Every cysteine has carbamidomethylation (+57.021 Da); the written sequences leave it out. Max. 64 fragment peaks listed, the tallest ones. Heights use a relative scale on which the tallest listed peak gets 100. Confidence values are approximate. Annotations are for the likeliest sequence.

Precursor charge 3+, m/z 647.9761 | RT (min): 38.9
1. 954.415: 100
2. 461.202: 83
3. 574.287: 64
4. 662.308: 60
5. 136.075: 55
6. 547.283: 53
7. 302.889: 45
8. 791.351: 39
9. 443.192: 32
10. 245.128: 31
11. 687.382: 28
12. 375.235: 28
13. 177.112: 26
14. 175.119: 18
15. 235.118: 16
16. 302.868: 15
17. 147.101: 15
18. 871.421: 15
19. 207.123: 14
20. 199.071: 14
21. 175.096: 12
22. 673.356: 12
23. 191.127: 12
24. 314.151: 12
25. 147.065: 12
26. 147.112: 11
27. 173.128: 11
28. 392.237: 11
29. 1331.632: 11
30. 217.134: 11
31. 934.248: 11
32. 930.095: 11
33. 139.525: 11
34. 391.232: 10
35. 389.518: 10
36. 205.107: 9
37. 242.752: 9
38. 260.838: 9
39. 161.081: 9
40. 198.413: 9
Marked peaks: [(136.075, "immonium Y"), (175.119, "y1"), (217.134, "a2"), (245.128, "b2"), (314.151, "b3-H2O"), (375.235, "y3"), (443.192, "b4-H2O"), (461.202, "b4"), (547.283, "y5"), (574.287, "b5"), (662.308, "y6"), (673.356, "b6"), (791.351, "y7"), (871.421, "b8-H2O"), (954.415, "y8")]
Possible sequences: {"[Delta:H(2)C(2)]-FASEIVDTVYEDGDSIR": "good, 90%"}
Calculated monoisotopic mass: 1940.9004 Da | Matched intensity: 64% | Bonds covered: 10 of 16 | Protein: Collagen alpha-3(VI) chain (Col6a3, E9PWQ3) | Position in protein: 1658-1674

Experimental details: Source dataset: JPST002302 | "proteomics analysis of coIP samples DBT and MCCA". Derived from Mus musculus. Sample conditions: treatment: IgG control pull-down. Protease: trypsin. Spectra were recorded on Q Exactive using HCD fragmentation.